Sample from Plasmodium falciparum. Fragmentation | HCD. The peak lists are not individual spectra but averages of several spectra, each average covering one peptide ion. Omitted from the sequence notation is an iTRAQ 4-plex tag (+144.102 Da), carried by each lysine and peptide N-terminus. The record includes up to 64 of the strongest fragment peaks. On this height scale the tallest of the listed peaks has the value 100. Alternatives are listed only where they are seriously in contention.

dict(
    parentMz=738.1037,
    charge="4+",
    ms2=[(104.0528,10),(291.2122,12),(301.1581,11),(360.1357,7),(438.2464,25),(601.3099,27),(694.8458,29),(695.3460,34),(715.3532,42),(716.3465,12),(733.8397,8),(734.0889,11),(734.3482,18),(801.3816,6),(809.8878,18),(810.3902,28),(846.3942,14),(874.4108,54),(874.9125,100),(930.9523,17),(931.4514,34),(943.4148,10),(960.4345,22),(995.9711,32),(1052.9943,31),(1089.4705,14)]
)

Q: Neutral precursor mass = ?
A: The value is 2948.386 Da, the product of (m/z − 1.00728) and 4.

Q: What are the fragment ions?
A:
874.9125,b13^2+i
874.4108,b13^2
715.3532,y4
931.4514,b14^2+i
695.3460,b10^2+i
694.8458,b10^2
810.3902,b12^2+i
601.3099,y3
438.2464,y2
960.4345,y6
809.8878,b12^2
734.3482,p-NH3^4+2i
930.9523,b14^2
846.3942,y5
1089.4705,y7
716.3465,y4+i
291.2122,y1
734.0889,p-NH3^4+i
301.1581,y3^2
943.4148,y6-NH3
104.0528,M immonium
733.8397,p-NH3^4
360.1357,int. TEE
801.3816,b12-NH3^2

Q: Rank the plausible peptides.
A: DVNNNDKSNVTEELENMNYM[Oxidation]K (0.99)